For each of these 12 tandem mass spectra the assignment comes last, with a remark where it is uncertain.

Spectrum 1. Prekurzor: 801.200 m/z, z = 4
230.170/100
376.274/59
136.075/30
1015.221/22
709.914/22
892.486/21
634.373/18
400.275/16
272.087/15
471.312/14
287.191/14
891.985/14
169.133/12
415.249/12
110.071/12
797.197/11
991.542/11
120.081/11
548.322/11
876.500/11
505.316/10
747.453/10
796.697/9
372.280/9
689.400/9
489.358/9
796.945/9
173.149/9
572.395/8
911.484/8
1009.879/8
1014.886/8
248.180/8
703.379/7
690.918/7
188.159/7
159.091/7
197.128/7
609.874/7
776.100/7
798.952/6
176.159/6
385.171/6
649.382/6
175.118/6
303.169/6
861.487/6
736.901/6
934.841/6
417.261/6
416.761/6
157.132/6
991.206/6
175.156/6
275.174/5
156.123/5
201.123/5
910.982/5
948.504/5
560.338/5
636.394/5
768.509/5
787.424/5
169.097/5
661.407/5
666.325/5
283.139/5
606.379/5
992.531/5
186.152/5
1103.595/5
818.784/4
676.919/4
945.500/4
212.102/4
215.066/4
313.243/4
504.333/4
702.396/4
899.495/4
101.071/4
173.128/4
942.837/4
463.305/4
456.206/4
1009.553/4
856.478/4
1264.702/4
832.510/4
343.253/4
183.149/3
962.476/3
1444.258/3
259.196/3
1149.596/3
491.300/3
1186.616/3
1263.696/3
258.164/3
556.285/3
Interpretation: (+229.16)-GIAYIEFK(+229.16)SEADAEK(+229.16)NLEEK(+229.16) via the M+1 peak
Probability: 0.99
Calculated mass: 3199.7788 Da | Matched intensity: 51% | Bonds covered: 15 of 19 | Measured neutral mass: 3200.771 Da (M+1 peak)
Explained peaks: Imm-F (120.08); Imm-Y (136.08); cleaved tag (230.17); a1 (259.20); b1 (287.19); a2 (372.28); y1 (376.27); b2 (400.28); b3 (471.31); y2 (505.32); a4 (606.38); y6++ (609.87); b4 (634.37); b8++ (690.92); y8++ (709.91); b5 (747.45); parent-NH3++++ (796.70); parent-NH3++++ M+1 (796.95); parent-NH3++++ M+2 (797.20); b10++ (798.95); b16+++ (818.78); b17+++ (856.48); y5 (861.49); b6 (876.50); b12++ (891.99); b12++ M+1 (892.49); b18+++ (899.50); y12++ (910.98); y12++ M+1 (911.48)

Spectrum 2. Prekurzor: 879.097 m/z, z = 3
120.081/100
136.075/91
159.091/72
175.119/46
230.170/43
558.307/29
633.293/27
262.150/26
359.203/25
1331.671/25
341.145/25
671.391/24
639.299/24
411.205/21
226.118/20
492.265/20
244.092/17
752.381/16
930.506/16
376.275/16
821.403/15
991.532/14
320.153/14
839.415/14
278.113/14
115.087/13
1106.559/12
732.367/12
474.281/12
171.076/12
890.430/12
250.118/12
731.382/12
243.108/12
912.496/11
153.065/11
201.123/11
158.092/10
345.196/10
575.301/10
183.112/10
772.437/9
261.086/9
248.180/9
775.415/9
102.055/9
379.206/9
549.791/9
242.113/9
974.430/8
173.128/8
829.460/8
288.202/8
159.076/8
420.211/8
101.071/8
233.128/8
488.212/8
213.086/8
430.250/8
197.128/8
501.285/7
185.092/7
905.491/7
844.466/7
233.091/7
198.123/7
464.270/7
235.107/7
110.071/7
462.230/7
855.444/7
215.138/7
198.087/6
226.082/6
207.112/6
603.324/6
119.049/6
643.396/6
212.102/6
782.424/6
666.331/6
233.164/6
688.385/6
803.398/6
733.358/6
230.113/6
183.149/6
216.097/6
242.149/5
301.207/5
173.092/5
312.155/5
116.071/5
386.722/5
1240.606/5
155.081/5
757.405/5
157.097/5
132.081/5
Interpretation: (+229.16)-DFM(+15.99)LSFSTEPQDFIQEWLR via the M+1 peak
Probability: 0.99
Calculated mass: 2633.2675 Da | Matched intensity: 41% | Bonds covered: 14 of 18 | Measured neutral mass: 2634.269 Da (M+1 peak)
Explained peaks: Imm-Q (101.07); Imm-E (102.06); Imm-F (120.08); y1-NH3 (158.09); Imm-W (159.09); y1 (175.12); cleaved tag (230.17); y2 (288.20); PQD internal (341.15); b1 (345.20); a2 (464.27); y3 (474.28); PQDF internal (488.21); b2 (492.27); b3-CH4SO (575.30); y4 (603.32); b3 (639.30); b4-CH4SO (688.39); y5 (731.38); b4 (752.38); b5-CH4SO (775.42); b5-H2O (821.40); b5 (839.42); y6 (844.47); y7 (991.53); y8 (1106.56); y10 (1331.67)

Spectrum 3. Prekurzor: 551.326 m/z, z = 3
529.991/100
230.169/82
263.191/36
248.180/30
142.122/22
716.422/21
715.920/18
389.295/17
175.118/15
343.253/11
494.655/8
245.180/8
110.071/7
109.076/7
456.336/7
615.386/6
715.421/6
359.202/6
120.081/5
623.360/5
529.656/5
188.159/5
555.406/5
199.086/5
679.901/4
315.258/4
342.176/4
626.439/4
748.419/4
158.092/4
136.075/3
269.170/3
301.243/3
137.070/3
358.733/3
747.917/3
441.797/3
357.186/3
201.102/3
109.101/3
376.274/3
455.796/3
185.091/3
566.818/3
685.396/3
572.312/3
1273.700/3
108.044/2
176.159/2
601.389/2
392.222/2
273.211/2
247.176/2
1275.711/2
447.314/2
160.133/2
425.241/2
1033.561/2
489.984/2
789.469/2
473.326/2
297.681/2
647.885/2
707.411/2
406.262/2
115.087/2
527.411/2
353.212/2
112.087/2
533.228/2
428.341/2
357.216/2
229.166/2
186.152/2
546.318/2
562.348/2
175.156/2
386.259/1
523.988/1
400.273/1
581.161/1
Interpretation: (+229.16)-LIVAM(+31.99)M(+15.99)K(+229.16)PSR
Probability: 0.40
Measured neutral mass: 1650.956 Da
Explained peaks: Imm-R-NH3 (112.09); y1-NH3 (158.09); y1 (175.12); cleaved tag (230.17); a1 (315.26); y3-NH3 (342.18); b1 (343.25); y4++ (358.73); y3 (359.20); a2 (428.34); b2 (456.34); a3 (527.41); parent-CH4SO+++ (529.99); b3 (555.41); b4 (626.44); b5 (789.47); y7-CH4SO (1033.56)

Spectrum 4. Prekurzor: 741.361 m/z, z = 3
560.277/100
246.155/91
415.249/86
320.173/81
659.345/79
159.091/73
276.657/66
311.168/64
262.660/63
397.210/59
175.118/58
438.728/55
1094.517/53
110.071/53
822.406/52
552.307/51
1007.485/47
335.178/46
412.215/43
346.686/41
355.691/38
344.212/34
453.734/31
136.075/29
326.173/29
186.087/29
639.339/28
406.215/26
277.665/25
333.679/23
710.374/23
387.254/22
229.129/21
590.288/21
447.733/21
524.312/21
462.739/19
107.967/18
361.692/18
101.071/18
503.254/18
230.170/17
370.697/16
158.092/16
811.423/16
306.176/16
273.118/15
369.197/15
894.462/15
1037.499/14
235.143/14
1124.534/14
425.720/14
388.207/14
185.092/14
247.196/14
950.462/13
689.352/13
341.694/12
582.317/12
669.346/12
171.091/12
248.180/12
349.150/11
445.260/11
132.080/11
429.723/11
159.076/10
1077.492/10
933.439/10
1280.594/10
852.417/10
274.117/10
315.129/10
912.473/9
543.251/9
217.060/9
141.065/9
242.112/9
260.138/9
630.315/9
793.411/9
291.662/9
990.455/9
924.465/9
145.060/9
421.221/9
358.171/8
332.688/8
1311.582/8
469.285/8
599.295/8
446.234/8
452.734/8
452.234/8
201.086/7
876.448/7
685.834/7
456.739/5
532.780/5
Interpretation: (+229.16)-NAHSATTWSSQYVGGAEAR
Probability: 0.75
Measured neutral mass: 2221.061 Da
Explained peaks: Imm-Q (101.07); Imm-H (110.07); Imm-Y (136.08); SA-H2O internal (141.07); y1-NH3 (158.09); SA internal (159.08); Imm-W (159.09); y1 (175.12); GGA internal (186.09); AE internal (201.09); y2-NH3 (229.13); cleaved tag (230.17); y2 (246.16); WS internal (274.12); b3++ (276.66); b4-H2O++ (311.17); GGAE internal (315.13); b4++ (320.17); b1 (344.21); b5-H2O++ (346.69); b5++ (355.69); y3-NH3 (358.17); a2 (387.25); b6-H2O++ (397.21); b6++ (406.22); b2 (415.25); y4 (446.23); b7-H2O++ (447.73); b7++ (456.74); y5 (503.25); a3 (524.31); y6-NH3 (543.25); b3 (552.31); y6 (560.28); b4 (639.34); y7 (659.35); b5 (710.37); b6-H2O (793.41); b6 (811.42); y8 (822.41); b7-H2O (894.46); b7 (912.47); y9-NH3 (933.44); y9 (950.46); y10 (1037.50); y11 (1124.53)

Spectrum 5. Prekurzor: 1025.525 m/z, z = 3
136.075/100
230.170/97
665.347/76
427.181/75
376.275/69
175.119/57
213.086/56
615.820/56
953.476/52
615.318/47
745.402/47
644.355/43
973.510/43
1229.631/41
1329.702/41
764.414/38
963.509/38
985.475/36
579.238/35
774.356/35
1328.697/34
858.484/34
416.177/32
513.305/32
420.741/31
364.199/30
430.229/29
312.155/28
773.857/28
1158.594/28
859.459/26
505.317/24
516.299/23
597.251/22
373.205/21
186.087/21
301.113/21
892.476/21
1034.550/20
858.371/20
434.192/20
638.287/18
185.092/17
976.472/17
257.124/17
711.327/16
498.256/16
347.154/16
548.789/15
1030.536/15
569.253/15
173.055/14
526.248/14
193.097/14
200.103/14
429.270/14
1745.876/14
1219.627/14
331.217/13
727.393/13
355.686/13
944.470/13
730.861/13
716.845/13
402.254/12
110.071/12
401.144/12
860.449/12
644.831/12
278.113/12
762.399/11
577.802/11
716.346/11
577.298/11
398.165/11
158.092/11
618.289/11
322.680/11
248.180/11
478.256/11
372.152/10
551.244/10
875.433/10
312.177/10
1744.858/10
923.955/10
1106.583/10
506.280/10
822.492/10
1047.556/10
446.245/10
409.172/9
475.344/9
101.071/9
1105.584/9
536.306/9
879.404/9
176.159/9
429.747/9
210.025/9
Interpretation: (+229.16)-TANQTLDGQAVPDVDVNAAAQVC(+57.02)EK(+229.16) via the M+2 peak
Probability: 0.99
Calculated mass: 3071.5599 Da | Matched intensity: 43% | Bonds covered: 20 of 24 | Measured neutral mass: 3073.553 Da (M+2 peak)
Explained peaks: Imm-Q (101.07); cleaved tag (230.17); GQA internal (257.12); DGQ internal (301.11); VPD internal (312.16); b1 (331.22); DGQA internal (372.15); y1 (376.28); b2 (402.25); PDVD internal (427.18); y2 (505.32); b3 (516.30); PDVDV internal (526.25); b4 (644.36); y3 (665.35); b5-H2O (727.39); b5 (745.40); y4 (764.41); b6 (858.48); y5 (892.48); y6 (963.51); b7 (973.51); b8 (1030.54); y7 (1034.55); y8 (1105.58); y8 M+1 (1106.58); b9 (1158.59); y9 (1219.63); b10 (1229.63); b11 (1328.70); b11 M+1 (1329.70); y14 (1744.86); y14 M+1 (1745.88)

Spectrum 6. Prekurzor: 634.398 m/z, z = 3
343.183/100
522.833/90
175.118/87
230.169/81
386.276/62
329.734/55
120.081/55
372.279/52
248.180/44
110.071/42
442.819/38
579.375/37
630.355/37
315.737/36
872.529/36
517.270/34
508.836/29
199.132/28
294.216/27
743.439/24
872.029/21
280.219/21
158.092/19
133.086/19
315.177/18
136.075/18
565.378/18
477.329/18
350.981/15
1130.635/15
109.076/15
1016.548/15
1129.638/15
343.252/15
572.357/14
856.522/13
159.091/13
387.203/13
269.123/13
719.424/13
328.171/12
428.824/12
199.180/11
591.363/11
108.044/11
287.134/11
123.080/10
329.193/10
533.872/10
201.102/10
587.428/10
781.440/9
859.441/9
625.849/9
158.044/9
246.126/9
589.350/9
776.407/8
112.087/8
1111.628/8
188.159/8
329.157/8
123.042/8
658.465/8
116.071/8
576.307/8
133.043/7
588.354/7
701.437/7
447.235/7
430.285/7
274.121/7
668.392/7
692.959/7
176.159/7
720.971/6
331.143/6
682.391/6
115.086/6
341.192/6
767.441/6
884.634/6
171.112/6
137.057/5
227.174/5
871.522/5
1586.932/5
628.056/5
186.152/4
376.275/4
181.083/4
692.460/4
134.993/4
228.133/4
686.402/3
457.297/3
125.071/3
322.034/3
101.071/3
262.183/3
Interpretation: (+229.16)-K(+229.16)AILC(+57.02)LLLGGVER via the M+1 peak
Probability: 0.99
Calculated mass: 1899.1745 Da | Matched intensity: 43% | Bonds covered: 10 of 12 | Measured neutral mass: 1900.172 Da (M+1 peak)
Explained peaks: Imm-R-NH3 (112.09); Imm-C(cam) (133.04); y1-NH3 (158.09); y1 (175.12); LGG internal (228.13); cleaved tag (230.17); y2-NH3 (287.13); b1++ (294.22); b2++ (329.73); b3++ (386.28); ILC(+57.02) internal (387.20); b4++ (442.82); y5 (517.27); b5++ (522.83); b6++ (579.38); b1 (587.43); parent-H2O+++ (628.06); y6 (630.36); b2 (658.47); b8++ (692.46); b8++ M+1 (692.96); b9++ (720.97); y7 (743.44); y8 (856.52); b4 (884.63); y9 (1016.55); y10-H2O (1111.63); y10 (1129.64); y10 M+1 (1130.64)

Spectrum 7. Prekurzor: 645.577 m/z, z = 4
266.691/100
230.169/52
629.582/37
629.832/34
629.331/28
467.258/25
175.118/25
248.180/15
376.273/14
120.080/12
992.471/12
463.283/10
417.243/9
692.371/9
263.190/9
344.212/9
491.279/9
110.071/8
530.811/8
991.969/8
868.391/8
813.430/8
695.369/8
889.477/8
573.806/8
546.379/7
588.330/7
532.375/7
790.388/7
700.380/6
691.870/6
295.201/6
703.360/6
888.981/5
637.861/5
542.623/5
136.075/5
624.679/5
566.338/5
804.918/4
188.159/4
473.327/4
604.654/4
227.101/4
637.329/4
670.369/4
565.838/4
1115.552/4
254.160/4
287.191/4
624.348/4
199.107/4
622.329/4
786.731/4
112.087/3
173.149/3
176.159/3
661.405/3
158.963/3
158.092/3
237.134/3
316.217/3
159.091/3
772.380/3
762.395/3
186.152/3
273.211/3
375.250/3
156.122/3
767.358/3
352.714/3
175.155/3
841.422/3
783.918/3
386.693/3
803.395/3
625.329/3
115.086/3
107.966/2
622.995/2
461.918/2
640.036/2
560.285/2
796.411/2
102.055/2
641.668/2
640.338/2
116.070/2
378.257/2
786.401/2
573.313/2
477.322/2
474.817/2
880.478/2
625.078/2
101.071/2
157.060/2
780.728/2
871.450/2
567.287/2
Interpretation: (+229.16)-NFM(+15.99)ESVPEPRPSEWDK(+229.16)R via the M+1 peak
Probability: 0.90
Calculated mass: 2577.3052 Da | Matched intensity: 61% | Bonds covered: 9 of 16 | Measured neutral mass: 2578.279 Da (M+1 peak)
Explained peaks: Imm-E (102.06); Imm-R-NH3 (112.09); Imm-F (120.08); y1-NH3 (158.09); Imm-W (159.09); y1 (175.12); cleaved tag (230.17); y2++ (266.69); a1 (316.22); b1 (344.21); y4++ (417.24); a2 (463.28); y9+++ (467.26); b2 (491.28); y2 (532.38); y11+++ (542.62); PRPSE internal (567.29); y7++ (573.81); y13+++ (604.65); parent-CH4SO++++ (629.33); parent-CH4SO++++ M+1 (629.58); parent-CH4SO++++ M+2 (629.83); y9-NH3++ (691.87); y9-NH3++ M+1 (692.37); y9++ (700.38); b4-CH4SO (703.36); b4 (767.36); b5-CH4SO (790.39); y11-NH3++ (804.92); y11++ (813.43); b8-CH4SO (1115.55)

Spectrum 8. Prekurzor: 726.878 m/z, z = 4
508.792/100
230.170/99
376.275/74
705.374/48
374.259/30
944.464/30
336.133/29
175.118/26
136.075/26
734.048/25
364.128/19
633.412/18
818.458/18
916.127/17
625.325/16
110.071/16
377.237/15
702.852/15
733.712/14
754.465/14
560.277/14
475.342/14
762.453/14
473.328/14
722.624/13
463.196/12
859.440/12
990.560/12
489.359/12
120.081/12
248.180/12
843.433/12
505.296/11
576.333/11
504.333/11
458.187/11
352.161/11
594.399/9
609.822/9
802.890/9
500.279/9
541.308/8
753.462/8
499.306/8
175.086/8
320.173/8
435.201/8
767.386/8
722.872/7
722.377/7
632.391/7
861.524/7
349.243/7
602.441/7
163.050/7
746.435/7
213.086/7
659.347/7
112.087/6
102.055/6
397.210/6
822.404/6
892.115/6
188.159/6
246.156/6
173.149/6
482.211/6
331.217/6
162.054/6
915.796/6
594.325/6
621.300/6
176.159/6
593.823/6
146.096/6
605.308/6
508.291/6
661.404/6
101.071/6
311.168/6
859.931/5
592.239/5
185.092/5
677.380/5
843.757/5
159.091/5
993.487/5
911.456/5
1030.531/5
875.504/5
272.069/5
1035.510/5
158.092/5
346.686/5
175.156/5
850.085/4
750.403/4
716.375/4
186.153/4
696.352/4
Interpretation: (+229.16)-FQAEIPDRLAEGESDNRNQQK(+229.16) via the M+1 peak
Probability: 0.99
Calculated mass: 2902.4939 Da | Matched intensity: 52% | Bonds covered: 15 of 20 | Measured neutral mass: 2903.483 Da (M+1 peak)
Explained peaks: Imm-Q (101.07); Imm-E (102.06); Imm-R-NH3 (112.09); Imm-F (120.08); cleaved tag (230.17); a1 (349.24); y1 (376.28); b1 (377.24); y6-NH3++ (500.28); y2 (504.33); b2 (505.30); y6++ (508.79); b3 (576.33); b8++ (593.82); b8++ M+1 (594.33); y8++ (609.82); y14+++ (625.33); y3 (632.39); a4 (677.38); y10++ (702.85); b4 (705.37); parent-NH3++++ (722.38); parent-NH3++++ M+1 (722.62); parent-NH3++++ M+2 (722.87); y17+++ (733.71); y17+++ M+1 (734.05); y4 (746.44); b11++ (750.40); y12++ (802.89); b5 (818.46); b13++ (843.43); y13++ (859.44); b15++ (944.46); b7 (1030.53)

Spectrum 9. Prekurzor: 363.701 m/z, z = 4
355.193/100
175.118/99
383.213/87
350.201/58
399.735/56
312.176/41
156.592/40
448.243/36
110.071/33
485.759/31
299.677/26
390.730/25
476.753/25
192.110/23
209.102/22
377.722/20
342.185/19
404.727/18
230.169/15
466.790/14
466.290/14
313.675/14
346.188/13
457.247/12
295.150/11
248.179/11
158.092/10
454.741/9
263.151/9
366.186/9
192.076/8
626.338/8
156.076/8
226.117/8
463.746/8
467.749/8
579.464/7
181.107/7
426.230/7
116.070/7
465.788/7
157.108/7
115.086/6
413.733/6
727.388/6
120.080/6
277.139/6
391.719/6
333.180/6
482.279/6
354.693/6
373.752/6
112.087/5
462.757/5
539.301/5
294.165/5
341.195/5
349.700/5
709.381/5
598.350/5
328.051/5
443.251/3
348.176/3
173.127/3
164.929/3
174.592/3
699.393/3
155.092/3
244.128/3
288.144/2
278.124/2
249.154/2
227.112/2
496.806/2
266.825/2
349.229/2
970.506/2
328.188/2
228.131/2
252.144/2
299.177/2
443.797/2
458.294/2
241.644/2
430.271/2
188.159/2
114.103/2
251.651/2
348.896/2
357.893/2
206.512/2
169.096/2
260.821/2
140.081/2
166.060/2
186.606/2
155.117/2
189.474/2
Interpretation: (+229.16)-TH(+57.02)TTVSGVAHR
Probability: 0.70
Measured neutral mass: 1450.775 Da
Explained peaks: Imm-H (110.07); Imm-R-NH3 (112.09); y2++ (156.59); y1-H2O (157.11); y1-NH3 (158.09); y1 (175.12); AH-CO internal (181.11); y3++ (192.11); AH internal (209.10); VSG-H2O internal (226.12); GVA internal (228.13); cleaved tag (230.17); y4++ (241.64); VSG internal (244.13); b2++ (263.15); y2-H2O (294.17); y2-NH3 (295.15); y2 (312.18); b3++ (313.68); y7-NH3++ (354.69); b4-H2O++ (355.19); y3-NH3 (366.19); y3 (383.21); b5-H2O++ (404.73); b5++ (413.73); b6-H2O++ (448.24); b6++ (457.25); b7-H2O++ (476.75); y4 (482.28); b7++ (485.76); y5 (539.30); a3 (598.35); b3 (626.34); a4 (699.39); b4-H2O (709.38); b4 (727.39); b7 (970.51)

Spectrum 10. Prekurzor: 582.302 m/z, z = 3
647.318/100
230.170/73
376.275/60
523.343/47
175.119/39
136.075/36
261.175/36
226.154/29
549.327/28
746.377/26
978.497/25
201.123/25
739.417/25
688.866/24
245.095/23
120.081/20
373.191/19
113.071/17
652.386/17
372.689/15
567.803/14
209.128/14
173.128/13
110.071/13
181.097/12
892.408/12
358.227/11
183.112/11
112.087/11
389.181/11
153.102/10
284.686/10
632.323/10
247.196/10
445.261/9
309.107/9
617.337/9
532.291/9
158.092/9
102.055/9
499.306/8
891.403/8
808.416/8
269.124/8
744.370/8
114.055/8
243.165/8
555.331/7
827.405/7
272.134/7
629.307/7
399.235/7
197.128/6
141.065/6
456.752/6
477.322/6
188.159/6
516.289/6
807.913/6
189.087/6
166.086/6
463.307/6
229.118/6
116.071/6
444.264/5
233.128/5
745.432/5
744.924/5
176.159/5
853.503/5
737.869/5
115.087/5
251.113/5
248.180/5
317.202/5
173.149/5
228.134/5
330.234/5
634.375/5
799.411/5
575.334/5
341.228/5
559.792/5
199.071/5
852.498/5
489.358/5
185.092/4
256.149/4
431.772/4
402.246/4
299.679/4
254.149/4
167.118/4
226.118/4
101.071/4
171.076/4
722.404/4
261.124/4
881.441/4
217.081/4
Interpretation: (+229.16)-QSSDPM(+15.99)LSEFK(+229.16) via the M+2 peak
Probability: 0.99
Calculated mass: 1741.8962 Da | Matched intensity: 36% | Bonds covered: 10 of 10 | Measured neutral mass: 1743.884 Da (M+2 peak)
Explained peaks: Imm-Q (101.07); Imm-E (102.06); Imm-F (120.08); cleaved tag (230.17); a1 (330.23); b1 (358.23); y1 (376.28); b2 (445.26); y2 (523.34); b3 (532.29); b4-H2O (629.31); y3-H2O (634.38); b4 (647.32); y3 (652.39); y4 (739.42); b5 (744.37); b6-CH4SO (827.41); y5 (852.50); y5 M+1 (853.50); b6 (891.40); b6 M+1 (892.41)

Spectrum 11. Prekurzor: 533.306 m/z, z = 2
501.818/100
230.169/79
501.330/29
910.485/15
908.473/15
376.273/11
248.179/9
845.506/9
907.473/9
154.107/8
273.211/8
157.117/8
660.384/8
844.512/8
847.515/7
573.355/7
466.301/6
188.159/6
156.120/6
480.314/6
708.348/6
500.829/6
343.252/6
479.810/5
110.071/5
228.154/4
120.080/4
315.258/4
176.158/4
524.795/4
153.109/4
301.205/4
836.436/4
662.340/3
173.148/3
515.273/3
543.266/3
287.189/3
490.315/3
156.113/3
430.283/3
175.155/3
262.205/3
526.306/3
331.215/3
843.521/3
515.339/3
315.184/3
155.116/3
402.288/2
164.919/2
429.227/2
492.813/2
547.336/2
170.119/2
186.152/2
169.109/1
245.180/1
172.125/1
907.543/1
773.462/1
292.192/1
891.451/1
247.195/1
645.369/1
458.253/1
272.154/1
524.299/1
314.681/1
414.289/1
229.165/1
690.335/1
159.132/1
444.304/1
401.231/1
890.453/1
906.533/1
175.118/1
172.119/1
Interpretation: (+229.16)-GGNGSSK(+229.16) via the M+1 peak
Probability: 0.35
Measured neutral mass: 1064.597 Da (M+1 peak)
Explained peaks: cleaved tag (230.17); b1 (287.19); y1 (376.27); b3 (458.25); b4 (515.27); parent-NH3++ (524.30)

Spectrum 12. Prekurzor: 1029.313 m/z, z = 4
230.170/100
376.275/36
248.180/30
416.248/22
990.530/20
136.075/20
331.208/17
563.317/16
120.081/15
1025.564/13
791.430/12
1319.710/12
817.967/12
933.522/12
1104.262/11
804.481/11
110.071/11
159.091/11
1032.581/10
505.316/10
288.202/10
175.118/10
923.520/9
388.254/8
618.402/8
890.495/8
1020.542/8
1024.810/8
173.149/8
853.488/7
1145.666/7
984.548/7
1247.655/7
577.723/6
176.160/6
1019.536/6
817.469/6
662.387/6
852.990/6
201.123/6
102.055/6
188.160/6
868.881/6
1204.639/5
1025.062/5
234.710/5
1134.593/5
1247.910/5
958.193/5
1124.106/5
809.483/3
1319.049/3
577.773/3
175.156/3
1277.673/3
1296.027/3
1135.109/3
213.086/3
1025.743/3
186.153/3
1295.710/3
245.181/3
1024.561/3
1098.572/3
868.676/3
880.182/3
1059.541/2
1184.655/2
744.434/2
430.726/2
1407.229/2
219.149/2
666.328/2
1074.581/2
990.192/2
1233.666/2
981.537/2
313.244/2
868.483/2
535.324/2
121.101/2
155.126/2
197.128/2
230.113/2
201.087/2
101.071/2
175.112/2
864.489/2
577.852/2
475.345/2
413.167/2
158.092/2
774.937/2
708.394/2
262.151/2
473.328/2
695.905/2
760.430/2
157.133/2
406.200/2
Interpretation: (+229.16)-WFVEVEGTVK(+229.16)AYVWDNN(+0.98)K(+229.16)DLVEWLEK(+229.16)
Probability: 0.45
Not ruled out: (+229.16)-WFVEVEGTVK(+229.16)AYVWDN(+0.98)NK(+229.16)DLVEWLEK(+229.16) (prob. 0.25); (+229.16)-WFVEVEGTVK(+229.16)AYVWDNNK(+229.16)DLVEWLEK(+229.16) via the M+1 peak (prob. 0.20)
Measured neutral mass: 4113.223 Da
Explained peaks (top candidate): Imm-E (102.06); Imm-F (120.08); Imm-Y (136.08); Imm-W (159.09); TV internal (201.12); cleaved tag (230.17); y1 (376.28); a1 (388.25); b1 (416.25); y2 (505.32); a2 (535.32); b2 (563.32); y3 (618.40); b3 (662.39); b4 (791.43); y4 (804.48); y9++ (809.48); b10++ (817.47); b10++ M+1 (817.97); b11++ (852.99); b11++ M+1 (853.49); b5 (890.50); y5 (933.52); y12++ (981.54); b19+++ (990.53); b6 (1019.54); b6 M+1 (1020.54); parent-H2O++++ (1024.81); parent-NH3++++ (1025.06); y6 (1032.58); y13++ (1074.58); b22+++ (1104.26); y14++ (1124.11); y7 (1145.67); y24+++ (1184.66); y25+++ (1233.67)

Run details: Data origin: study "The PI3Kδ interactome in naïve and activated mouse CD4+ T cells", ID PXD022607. Derived from Mus musculus. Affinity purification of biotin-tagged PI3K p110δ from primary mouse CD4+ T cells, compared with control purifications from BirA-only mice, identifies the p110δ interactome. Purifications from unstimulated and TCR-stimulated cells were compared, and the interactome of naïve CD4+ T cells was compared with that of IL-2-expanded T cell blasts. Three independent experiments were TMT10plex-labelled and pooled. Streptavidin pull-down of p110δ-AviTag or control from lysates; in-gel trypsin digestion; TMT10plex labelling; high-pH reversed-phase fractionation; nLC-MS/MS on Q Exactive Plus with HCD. Proteolysis was carried out with trypsin. The mass spectrometer used was Q Exactive Plus, with HCD as the fragmentation method.